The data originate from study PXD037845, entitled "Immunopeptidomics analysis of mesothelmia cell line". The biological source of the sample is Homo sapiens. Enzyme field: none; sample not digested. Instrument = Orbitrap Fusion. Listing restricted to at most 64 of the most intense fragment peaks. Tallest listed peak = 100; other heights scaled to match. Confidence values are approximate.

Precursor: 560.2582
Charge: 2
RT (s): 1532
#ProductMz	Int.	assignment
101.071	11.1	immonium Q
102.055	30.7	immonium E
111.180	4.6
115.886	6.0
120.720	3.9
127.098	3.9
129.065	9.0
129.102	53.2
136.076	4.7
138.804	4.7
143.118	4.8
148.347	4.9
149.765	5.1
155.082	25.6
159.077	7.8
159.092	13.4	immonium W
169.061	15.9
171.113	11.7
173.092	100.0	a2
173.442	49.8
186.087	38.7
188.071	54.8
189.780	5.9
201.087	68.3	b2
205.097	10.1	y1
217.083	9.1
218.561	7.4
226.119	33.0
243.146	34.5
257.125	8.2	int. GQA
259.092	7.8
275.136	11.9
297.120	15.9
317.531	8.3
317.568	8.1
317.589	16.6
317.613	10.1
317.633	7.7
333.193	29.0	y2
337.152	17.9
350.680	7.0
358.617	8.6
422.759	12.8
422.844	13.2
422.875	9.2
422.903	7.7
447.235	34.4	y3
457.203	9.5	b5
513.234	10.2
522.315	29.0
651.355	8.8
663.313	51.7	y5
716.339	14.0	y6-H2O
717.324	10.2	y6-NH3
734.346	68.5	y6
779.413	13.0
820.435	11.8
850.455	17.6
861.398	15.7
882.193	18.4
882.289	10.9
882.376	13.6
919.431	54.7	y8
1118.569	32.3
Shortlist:
#1 AEGQASENKW (prob. 99%)
PTMs: none | Molecular formula: C47H70N14O18 | Theoretical neutral mass: 1118.4993 Da | Error: +2.3 ppm | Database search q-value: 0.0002 | Protein: Transcriptional protein SWT1 (SWT1, Q5T5J6) | Protein positions: 164-173 | Species: Homo sapiens | Observed mass: 1118.502 Da
Probable second peptide in the scan: AVVAQEPLHR, 2+, precursor 560.32. Ions: 171.113 [b2] | 522.315 [y4] | 651.355 [y5] | 779.413 [y6] | 850.455 [y7]